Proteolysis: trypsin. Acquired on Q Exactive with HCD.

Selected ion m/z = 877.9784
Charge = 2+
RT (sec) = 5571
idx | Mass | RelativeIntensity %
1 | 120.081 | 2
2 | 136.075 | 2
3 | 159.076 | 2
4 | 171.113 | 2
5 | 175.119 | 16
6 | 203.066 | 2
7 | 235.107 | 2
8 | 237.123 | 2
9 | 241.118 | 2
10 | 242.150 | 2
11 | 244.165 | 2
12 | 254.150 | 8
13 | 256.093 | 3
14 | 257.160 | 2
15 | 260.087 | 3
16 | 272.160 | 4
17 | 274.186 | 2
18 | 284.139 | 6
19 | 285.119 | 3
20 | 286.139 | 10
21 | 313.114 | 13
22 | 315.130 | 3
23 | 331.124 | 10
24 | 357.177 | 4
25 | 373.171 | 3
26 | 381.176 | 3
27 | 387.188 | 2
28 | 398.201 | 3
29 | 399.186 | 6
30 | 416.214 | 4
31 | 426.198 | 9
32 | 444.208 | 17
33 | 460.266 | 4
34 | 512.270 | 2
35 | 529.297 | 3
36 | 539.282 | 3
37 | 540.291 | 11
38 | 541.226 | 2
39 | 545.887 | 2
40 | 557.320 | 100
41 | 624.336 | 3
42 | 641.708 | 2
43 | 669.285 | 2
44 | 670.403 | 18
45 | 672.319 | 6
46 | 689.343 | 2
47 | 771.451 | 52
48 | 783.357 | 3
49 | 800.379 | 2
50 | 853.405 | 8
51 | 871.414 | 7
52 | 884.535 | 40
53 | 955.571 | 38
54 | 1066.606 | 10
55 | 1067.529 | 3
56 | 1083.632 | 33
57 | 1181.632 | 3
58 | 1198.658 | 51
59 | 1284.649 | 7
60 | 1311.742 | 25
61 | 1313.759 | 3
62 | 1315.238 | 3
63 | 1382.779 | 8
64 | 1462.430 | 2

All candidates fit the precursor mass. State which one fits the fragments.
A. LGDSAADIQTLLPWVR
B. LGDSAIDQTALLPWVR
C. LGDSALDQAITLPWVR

C. Looking at matched b and y ions, we get 13 for A, 16 for B and 19 for C.

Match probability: 99%
Interpreted peaks: 159.076 -> int(SA) | 171.113 -> b2 | 175.119 -> y1 | 203.066 -> int(DS) | 254.150 -> int(SAL-H2O) | 257.160 -> y2-NH3 | 260.087 -> int(GDS) | 272.160 -> int(SAL) | 274.186 -> y2 | 284.139 -> int(PW) | 286.139 -> b3 | 315.130 -> int(DQA) | 331.124 -> int(GDSA) | 357.177 -> int(LDQ) | 373.171 -> b4 | 387.188 -> int(DSAL) | 416.214 -> a5 | 426.198 -> b5-H2O | 444.208 -> b5 | 460.266 -> y3 | 539.282 -> b6-H2O | 540.291 -> y4-NH3 | 557.320 -> y4 | 670.403 -> y5 | 672.319 -> b7 | 771.451 -> y6 | 783.357 -> b8-NH3 | 800.379 -> b8 | 853.405 -> b9-H2O | 871.414 -> b9 | 884.535 -> y7 | 955.571 -> y8 | 1066.606 -> y9-NH3 | 1067.529 -> b11-H2O | 1083.632 -> y9 | 1181.632 -> y10-NH3 | 1198.658 -> y10 | 1311.742 -> y11 | 1382.779 -> y12